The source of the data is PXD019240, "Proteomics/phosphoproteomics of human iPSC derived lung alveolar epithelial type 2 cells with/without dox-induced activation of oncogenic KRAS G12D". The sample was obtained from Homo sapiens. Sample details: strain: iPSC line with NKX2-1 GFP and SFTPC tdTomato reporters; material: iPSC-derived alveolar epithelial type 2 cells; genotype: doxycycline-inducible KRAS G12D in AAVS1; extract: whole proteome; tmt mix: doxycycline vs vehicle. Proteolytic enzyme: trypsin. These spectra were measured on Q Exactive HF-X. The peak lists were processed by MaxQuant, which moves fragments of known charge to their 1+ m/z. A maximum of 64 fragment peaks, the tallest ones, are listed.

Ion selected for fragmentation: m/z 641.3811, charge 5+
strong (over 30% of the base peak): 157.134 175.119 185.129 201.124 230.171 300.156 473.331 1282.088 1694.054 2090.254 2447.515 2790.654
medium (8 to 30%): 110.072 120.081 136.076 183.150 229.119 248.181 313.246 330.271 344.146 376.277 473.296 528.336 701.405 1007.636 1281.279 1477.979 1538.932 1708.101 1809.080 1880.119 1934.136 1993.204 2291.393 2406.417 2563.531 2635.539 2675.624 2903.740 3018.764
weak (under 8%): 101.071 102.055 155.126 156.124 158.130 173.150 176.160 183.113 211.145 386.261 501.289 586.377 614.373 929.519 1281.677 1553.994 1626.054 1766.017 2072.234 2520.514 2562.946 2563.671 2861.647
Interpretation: ALDIDLDK[TMT6plex]PLADSEK[TMT6plex]LPIQK[TMT6plex]HR (confident)
Modifications: a TMT 6/10/11-plex tag on K8, a TMT 6/10/11-plex tag on K15 and a TMT 6/10/11-plex tag on K20 | Chemical formula: C135[13C]12H247N34[15N]3O41 | Monoisotopic mass: 3201.8694 Da | Backbone bonds with an ion: 14 of 21 | Species: Homo sapiens
Labelled peaks:
imm. Q 101.071
imm. E 102.055
imm. H 110.072
a2 157.134
y1 175.119
internal PL-CO 183.150
b2 185.129
internal LD-CO 201.124
internal PL 211.145
internal LD 229.119
tag ion 230.171
b3 300.156
internal DID 344.146
internal DK[TMT6plex] 473.296
internal LDK[TMT6plex] 586.377
internal DLDK[TMT6plex] 701.405
y6 1007.636
y8 1477.979
y10 1694.054
y11 1809.080
y12 1880.119
y13 1993.204
y14-H2O 2072.234
y14 2090.254
b18 2406.417
y15 2447.515
y17 2675.624
y18 2790.654
y19 2903.740
y20 3018.764